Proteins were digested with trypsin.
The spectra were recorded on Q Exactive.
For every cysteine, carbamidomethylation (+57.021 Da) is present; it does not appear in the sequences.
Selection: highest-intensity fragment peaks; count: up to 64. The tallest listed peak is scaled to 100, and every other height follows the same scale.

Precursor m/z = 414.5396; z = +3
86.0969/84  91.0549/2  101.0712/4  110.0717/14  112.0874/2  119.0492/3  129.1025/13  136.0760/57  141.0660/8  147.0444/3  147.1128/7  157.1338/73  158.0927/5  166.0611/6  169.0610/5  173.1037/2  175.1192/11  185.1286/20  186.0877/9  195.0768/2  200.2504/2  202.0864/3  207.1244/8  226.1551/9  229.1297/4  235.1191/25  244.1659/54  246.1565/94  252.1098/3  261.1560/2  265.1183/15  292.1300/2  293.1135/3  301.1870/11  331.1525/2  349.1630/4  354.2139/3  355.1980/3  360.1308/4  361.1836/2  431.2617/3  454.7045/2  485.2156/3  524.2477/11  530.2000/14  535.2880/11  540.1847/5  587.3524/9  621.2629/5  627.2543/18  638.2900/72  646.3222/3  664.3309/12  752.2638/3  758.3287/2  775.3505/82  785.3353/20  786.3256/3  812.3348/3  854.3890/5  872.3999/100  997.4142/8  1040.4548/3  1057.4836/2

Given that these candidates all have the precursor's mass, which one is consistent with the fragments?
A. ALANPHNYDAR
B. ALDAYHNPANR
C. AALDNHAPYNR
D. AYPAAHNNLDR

It is A, ALANPHNYDAR. b and y ions matched: 9 for A, 4 for B, 1 for C and 1 for D.

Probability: 0.99
Interpreted peaks:
mz,ion
86.0969,immonium L/I
110.0717,immonium H
112.0874,immonium R-NH3
136.0760,immonium Y
157.1338,a2+
158.0927,y1-NH3+
175.1192,y1+
185.1286,b2+
186.0877,internal-AN
207.1244,internal-PH-CO
229.1297,y2-NH3+
235.1191,internal-PH
246.1565,y2+
252.1098,internal-HN
349.1630,internal-NPH
361.1836,y3+
485.2156,y8-NH3++
524.2477,y4+
530.2000,internal-HNYD
621.2629,y5-NH3+
627.2543,internal-PHNYD
638.2900,y5+
758.3287,y6-NH3+
775.3505,y6+
854.3890,y7-H2O+
872.3999,y7+
1040.4548,y9-NH3+
1057.4836,y9+